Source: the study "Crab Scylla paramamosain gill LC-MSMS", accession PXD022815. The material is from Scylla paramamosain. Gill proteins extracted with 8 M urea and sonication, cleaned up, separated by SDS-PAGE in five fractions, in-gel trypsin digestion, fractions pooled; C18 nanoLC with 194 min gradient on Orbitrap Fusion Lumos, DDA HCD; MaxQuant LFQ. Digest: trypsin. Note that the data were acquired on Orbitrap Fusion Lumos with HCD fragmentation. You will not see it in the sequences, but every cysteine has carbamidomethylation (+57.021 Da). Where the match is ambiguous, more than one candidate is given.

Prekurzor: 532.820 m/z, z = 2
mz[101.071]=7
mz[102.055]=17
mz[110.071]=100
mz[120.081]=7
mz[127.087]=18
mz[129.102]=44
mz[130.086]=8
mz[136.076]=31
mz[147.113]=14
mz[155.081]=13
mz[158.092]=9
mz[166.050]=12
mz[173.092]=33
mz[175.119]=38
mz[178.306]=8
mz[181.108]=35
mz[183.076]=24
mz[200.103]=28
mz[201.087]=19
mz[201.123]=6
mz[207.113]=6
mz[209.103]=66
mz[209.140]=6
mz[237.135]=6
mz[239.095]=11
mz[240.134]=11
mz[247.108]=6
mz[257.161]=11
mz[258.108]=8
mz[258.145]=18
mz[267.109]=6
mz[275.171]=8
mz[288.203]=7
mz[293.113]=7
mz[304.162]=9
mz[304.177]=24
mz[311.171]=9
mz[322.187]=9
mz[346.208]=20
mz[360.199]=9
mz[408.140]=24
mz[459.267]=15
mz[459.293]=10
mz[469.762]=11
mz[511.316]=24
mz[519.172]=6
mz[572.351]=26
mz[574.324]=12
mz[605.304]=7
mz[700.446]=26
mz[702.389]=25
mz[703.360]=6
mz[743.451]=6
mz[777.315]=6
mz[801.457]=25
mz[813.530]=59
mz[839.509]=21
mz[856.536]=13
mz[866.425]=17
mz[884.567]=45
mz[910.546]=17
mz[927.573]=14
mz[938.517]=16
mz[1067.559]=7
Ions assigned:
mz,ion
110.071,imm. H
209.103,b2
175.119,y1
181.108,a2
572.351,y5
304.177,b3-H2O
839.509,y7-NH3
910.546,y8-NH3
459.267,y4
927.573,y8
856.536,y7
322.187,b3
360.199,y3
158.092,y1-NH3
101.071,imm. Q
743.451,y6
Ranked matches:
1. HALK[+43.0058]IVGQR (90%)
Molecular formula: C46H81N17O12
Share of listed intensity explained: 35%
Neutral mass: 1063.625 Da
Order not fixed by the main ion series: G7-Q8